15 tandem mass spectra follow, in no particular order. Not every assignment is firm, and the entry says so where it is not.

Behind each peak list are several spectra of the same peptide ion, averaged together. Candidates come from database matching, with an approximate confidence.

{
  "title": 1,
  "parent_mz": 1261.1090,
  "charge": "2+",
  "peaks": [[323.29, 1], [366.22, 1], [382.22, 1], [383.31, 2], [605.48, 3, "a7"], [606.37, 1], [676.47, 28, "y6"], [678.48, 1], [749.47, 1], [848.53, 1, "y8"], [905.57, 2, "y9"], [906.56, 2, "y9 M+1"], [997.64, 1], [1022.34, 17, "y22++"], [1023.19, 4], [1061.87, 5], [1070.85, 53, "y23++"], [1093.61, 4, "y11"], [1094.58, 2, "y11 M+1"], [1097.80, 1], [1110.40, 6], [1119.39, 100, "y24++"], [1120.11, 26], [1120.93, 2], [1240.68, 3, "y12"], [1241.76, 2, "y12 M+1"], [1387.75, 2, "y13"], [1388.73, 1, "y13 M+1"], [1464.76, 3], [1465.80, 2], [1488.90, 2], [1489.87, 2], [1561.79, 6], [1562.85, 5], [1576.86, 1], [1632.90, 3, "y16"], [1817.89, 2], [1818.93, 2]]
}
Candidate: GQVPPPGAGGAGSTFFSTGGDGPTVFR, fairly high

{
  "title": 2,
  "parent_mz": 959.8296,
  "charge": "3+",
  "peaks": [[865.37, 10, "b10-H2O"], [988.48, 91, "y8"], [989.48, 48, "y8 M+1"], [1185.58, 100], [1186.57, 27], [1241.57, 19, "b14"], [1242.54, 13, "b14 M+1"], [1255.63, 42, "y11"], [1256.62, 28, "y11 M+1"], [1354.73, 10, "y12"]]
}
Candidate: GPTADGDLGVSISAPGGAVAPVPTWTLQSR, low

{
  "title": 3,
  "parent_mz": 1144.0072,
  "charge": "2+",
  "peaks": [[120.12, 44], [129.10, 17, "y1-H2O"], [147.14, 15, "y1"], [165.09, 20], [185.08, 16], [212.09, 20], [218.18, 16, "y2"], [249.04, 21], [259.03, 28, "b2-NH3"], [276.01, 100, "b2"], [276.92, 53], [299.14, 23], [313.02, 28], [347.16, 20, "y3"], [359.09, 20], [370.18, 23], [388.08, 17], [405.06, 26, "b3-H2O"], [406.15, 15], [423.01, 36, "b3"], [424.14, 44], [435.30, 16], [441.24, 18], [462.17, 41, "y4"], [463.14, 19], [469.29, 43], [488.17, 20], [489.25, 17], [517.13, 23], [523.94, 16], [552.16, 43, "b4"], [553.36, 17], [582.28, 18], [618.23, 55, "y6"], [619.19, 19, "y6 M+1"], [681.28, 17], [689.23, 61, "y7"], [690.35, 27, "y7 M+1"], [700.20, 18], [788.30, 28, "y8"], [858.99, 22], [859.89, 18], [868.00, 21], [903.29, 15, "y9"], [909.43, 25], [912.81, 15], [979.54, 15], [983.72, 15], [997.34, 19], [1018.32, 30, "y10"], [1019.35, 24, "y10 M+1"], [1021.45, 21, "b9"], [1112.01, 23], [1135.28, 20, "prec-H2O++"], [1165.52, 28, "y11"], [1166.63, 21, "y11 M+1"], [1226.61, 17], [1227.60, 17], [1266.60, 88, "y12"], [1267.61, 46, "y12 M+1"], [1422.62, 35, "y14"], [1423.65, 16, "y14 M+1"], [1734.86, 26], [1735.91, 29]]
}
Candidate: FQM(+15.99)EPN(+0.98)TGVTFDDVAGVDEAK, fairly high / FQ(+0.98)M(+15.99)EPNTGVTFDDVAGVDEAK, very low

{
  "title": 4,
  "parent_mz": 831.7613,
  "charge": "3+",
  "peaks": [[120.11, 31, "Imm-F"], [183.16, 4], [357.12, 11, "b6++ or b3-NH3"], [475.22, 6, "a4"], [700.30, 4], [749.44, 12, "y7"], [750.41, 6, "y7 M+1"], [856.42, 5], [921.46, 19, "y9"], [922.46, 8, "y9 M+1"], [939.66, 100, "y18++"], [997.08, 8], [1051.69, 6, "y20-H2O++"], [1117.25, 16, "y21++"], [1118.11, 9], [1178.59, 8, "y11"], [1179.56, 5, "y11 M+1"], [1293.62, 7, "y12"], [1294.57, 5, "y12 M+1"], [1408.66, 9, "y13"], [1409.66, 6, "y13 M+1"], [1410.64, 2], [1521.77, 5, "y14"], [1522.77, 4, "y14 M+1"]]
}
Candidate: FLLELPAGMLDDEKGDFVGTAVR, fairly high

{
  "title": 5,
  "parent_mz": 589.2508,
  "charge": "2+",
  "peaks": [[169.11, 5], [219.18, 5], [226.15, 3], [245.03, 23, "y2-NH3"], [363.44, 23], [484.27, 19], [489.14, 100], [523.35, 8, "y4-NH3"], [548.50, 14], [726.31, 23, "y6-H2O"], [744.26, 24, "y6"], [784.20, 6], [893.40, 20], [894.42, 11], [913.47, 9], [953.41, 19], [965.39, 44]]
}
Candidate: GAM(+15.99)TGGFYDSR, low

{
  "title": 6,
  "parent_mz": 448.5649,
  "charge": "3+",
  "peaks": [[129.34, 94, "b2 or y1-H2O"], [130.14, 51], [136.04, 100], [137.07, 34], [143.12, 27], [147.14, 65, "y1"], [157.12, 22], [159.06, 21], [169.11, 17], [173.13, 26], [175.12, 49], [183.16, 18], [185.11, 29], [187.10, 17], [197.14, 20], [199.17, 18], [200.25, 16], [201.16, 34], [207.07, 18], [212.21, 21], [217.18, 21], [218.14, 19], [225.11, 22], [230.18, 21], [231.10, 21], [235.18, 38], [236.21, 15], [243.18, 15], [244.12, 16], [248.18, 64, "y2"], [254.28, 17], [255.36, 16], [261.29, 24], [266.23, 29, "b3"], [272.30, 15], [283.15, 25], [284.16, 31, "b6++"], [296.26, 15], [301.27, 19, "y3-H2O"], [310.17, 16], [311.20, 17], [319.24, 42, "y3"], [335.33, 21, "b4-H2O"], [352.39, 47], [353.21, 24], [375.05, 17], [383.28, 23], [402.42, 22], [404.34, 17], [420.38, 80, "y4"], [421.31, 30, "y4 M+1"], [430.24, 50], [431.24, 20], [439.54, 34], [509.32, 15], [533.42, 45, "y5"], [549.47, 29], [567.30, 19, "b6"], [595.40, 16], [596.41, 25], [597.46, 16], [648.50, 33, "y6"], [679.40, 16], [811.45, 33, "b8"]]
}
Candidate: GAHSLTEDITATK, high

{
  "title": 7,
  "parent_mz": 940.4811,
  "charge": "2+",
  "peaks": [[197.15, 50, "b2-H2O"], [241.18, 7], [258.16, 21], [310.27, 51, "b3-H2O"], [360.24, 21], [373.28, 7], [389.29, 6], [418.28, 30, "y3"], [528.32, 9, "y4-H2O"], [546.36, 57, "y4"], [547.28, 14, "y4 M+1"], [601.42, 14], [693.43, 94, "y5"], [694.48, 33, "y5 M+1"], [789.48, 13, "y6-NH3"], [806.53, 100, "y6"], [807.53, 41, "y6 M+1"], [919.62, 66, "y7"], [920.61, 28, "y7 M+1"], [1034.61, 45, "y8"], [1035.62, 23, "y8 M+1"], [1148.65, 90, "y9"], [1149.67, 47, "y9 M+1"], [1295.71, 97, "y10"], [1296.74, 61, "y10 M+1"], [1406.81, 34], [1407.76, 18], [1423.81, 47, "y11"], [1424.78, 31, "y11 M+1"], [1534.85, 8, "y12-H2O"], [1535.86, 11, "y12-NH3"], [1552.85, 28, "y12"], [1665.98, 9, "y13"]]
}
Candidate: ITLEQFNDILFQENR, high

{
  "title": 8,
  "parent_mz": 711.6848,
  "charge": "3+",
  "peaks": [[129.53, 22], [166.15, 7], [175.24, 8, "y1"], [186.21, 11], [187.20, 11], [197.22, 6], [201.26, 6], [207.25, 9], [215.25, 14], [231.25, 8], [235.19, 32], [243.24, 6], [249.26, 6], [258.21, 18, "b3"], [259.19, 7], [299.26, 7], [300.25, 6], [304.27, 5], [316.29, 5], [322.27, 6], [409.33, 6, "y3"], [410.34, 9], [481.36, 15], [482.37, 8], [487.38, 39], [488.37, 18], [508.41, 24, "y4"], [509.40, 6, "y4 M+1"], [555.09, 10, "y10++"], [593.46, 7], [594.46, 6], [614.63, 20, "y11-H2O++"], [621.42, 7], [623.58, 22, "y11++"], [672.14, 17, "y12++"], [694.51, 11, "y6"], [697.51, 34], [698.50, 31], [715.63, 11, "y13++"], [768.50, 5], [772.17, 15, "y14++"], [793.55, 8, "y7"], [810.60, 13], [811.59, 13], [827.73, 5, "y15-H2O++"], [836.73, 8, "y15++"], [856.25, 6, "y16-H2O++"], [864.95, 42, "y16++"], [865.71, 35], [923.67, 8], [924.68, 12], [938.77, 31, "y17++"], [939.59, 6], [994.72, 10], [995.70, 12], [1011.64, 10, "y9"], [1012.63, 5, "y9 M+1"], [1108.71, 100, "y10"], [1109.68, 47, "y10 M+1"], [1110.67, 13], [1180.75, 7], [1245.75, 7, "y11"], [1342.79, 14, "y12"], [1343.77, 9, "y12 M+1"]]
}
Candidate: GAEFGELSPHPFAVADVAYR, high

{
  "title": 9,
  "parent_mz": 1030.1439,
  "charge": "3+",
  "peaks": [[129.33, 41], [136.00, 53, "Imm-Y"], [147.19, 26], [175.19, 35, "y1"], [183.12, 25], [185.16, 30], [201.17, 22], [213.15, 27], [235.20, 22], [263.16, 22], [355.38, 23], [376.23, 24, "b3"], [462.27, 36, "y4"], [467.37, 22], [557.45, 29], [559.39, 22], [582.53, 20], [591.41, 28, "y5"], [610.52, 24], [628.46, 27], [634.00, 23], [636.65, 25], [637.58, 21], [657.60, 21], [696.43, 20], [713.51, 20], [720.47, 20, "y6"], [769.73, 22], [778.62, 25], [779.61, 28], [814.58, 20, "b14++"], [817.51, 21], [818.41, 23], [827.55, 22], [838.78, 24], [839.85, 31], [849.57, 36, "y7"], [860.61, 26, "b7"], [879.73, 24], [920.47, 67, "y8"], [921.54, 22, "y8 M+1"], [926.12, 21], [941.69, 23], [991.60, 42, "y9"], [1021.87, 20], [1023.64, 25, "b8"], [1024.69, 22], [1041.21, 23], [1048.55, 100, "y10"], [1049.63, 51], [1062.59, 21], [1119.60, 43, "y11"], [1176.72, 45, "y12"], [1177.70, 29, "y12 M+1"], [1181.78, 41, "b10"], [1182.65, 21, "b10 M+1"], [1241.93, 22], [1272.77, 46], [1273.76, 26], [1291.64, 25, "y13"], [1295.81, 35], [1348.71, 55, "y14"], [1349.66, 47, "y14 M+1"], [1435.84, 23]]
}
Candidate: FVEALHYYSALFDALGDGAGAAEEESAER, high

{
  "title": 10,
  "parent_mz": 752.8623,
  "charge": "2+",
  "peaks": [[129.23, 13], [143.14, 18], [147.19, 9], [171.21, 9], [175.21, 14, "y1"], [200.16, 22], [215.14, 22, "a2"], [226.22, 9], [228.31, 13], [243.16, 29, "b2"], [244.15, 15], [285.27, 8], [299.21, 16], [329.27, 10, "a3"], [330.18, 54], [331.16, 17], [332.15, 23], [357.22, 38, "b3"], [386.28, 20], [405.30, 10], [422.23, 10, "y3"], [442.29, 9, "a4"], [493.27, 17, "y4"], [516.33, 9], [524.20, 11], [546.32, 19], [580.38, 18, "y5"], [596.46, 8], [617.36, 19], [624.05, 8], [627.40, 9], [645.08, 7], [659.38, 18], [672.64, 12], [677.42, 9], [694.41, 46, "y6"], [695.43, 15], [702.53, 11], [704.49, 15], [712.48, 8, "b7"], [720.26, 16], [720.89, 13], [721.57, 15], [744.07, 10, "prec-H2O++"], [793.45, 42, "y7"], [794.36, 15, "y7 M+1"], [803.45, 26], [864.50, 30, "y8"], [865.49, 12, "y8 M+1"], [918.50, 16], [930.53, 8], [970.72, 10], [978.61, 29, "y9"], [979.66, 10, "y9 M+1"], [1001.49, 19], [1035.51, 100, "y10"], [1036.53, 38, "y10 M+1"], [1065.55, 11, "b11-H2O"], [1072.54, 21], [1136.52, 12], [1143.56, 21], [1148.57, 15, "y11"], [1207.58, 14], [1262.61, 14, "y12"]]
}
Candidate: IENLGNAVNSAC(+57.02)SR, high

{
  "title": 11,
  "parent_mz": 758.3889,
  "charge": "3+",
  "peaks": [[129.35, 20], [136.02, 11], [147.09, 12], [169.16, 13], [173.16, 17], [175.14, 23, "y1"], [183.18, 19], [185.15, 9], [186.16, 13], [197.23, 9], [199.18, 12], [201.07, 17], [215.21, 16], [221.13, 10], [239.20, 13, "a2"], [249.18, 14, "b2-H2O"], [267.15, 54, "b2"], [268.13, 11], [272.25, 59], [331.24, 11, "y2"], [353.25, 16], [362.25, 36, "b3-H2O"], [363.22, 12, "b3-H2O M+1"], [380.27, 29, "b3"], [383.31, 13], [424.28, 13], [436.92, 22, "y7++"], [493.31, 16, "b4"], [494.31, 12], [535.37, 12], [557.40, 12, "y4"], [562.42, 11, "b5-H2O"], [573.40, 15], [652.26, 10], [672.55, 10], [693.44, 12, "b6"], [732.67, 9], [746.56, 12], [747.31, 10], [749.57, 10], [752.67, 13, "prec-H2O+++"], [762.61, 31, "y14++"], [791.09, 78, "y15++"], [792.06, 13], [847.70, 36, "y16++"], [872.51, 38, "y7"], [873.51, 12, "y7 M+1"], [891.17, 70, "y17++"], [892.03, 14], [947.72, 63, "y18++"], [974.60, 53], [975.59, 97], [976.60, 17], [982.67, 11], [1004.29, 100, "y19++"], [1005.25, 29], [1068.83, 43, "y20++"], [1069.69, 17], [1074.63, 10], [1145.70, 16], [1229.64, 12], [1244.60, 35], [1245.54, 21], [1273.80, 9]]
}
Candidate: HELLSLGPASPALDGEEPERR, high

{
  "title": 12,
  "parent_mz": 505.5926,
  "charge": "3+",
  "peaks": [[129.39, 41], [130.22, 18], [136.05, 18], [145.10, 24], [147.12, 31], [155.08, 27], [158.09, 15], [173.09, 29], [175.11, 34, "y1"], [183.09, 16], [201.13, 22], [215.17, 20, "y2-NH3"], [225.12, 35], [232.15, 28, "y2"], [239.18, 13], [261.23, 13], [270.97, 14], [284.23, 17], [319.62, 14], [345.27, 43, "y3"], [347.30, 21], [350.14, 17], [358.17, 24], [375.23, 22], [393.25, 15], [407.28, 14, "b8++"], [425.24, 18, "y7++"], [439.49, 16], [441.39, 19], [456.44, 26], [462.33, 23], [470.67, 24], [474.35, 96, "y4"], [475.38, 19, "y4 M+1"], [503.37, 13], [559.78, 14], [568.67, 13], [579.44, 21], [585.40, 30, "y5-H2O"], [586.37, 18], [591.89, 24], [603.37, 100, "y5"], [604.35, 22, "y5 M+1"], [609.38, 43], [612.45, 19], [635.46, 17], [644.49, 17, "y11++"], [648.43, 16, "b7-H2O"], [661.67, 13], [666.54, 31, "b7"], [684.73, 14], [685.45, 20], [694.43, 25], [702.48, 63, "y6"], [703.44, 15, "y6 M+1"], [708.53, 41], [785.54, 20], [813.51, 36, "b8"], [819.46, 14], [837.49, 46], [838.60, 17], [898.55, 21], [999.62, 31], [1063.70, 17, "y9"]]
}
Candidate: GAVSHTLM(+15.99)VEELGR, high

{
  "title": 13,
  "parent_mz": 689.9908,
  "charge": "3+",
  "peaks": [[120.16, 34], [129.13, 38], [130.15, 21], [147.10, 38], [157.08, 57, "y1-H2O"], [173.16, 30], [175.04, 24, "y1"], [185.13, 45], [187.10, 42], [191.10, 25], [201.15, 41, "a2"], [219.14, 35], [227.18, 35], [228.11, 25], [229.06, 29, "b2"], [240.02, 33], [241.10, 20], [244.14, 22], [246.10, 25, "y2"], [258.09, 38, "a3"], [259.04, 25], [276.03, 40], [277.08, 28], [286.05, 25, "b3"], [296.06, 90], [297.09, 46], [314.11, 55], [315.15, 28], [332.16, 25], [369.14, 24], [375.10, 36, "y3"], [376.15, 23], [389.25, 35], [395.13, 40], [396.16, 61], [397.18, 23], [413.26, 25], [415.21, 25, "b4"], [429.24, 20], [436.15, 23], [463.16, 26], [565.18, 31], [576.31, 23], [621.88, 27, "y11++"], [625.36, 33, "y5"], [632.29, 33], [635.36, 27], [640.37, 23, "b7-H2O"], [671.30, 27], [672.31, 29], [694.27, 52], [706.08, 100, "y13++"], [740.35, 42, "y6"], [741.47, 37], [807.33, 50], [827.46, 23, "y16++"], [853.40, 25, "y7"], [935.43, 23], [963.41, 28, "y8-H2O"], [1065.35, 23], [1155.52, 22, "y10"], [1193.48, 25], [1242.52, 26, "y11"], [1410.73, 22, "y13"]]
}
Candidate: IDGEGN(+0.98)APASSSQIDLHEAR, high

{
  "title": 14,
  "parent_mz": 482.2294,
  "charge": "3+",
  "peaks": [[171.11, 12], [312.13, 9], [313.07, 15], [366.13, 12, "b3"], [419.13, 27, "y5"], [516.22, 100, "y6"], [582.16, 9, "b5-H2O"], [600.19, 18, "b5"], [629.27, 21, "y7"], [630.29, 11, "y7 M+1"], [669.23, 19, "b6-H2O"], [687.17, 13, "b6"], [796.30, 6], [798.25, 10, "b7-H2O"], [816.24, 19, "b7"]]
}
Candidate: HVESM(+15.99)SELPSGAGK, fairly high

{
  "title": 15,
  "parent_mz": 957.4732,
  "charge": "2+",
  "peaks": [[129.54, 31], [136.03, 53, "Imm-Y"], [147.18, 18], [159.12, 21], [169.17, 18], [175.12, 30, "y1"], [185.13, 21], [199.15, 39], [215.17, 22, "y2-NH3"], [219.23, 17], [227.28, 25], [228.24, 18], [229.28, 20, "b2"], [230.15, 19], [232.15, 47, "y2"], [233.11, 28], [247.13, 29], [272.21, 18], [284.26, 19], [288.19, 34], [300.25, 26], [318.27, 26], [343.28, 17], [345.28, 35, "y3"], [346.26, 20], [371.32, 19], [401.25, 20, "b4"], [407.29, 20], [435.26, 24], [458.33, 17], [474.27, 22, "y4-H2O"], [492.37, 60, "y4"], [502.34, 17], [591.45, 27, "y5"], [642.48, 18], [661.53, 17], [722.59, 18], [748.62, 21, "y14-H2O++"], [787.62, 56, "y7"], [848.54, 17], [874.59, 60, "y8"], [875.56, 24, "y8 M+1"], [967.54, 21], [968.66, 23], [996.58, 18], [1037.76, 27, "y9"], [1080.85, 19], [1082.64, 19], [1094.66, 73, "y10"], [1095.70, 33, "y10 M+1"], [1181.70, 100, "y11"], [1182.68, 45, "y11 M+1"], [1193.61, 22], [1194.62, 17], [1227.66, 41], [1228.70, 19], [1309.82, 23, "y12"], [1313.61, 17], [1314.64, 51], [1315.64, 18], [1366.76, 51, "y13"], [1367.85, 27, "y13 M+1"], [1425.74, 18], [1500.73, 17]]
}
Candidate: IN(+0.98)GDFGQSGYSPVVFIGR, high

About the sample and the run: The sample was sourced from Zea mays. Frag. method: HCD. MS2 resolution: low (0.5 m/z tolerance).